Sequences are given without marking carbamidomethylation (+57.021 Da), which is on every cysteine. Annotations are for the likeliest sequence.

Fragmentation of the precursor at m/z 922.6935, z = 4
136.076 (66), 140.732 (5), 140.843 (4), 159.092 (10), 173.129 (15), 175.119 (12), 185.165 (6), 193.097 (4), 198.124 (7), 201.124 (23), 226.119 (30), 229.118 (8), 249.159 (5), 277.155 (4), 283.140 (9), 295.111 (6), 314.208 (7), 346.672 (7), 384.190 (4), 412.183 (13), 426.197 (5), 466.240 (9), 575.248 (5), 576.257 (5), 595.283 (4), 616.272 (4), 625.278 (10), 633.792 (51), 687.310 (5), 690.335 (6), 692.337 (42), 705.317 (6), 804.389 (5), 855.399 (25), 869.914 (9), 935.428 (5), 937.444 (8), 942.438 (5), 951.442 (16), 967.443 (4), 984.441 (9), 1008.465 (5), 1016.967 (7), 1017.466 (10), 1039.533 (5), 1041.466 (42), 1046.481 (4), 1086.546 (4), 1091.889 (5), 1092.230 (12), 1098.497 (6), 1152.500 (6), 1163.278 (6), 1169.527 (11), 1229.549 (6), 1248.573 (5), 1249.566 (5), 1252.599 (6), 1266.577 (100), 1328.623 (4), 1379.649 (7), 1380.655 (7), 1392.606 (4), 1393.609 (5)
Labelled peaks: 175.119 = y1 | 466.240 = y3 | 595.283 = y4 | 692.337 = y5 | 346.672 = y5++ | 855.399 = y6 | 984.441 = y7 | 1041.466 = y8 | 1169.527 = y9 | 1266.577 = y10 | 633.792 = y10++ | 1379.649 = y11 | 690.335 = y11++ | 229.118 = b2 | 705.317 = b7 | 804.389 = b8 | 967.443 = b9 | 1252.599 = b11 | 869.914 = b16++ | 951.442 = b17++ | 1016.967 = b18++ | 1098.497 = b19++ | 1152.500 = y9-NH3 | 576.257 = y9-H2O++ | 1248.573 = y10-H2O | 625.278 = y10-NH3++ | 426.197 = b5-H2O | 616.272 = b6-H2O | 687.310 = b7-H2O | 942.438 = b17-H2O++ | 201.124 = a2 | 198.124 = PQ-CO internal | 226.119 = PQ internal | 249.159 = YI-CO internal | 277.155 = YI internal | 283.140 = PQG internal | 295.111 = YM internal | 412.183 = PQGE internal | 575.248 = PQGEY internal | 136.076 = Imm-Y | 159.092 = Imm-W | 1017.466 = b18++ isotope | 1249.566 = y10-H2O isotope | 1380.655 = y11 isotope
Candidate: VEGGTW(+3.99)AVYERPNFAGYMYILPQGEYPEYQR
Reliability: 90%
Molecular formula: C170H239N41O50S
Theoretical neutral mass: 3686.7140 Da
Mass error: +8.4 ppm
Intensity explained: 84%
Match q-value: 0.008
From protein: Gamma-crystallin S (CRYGS, P22914)
Residues: 42-72
Organism: Homo sapiens
Order taken from the database: V1-E2, G3-A7, E10-R11, P12-G16, Y29-Q30

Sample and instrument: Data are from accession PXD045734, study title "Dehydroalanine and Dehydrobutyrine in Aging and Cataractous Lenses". The sample derives from Homo sapiens. Lens regions homogenized and split into water-soluble, urea-soluble and urea-insoluble fractions; reduced, alkylated, trypsin-digested, STAGE-tip cleaned; nanoLC C18 90-min gradient, Q Exactive Plus, data-dependent HCD MS/MS. Sample details: material: lens fiber cells; extract: urea-soluble fraction; lens region: inner nucleus. The protease here was trypsin. Note that fragmentation was by HCD.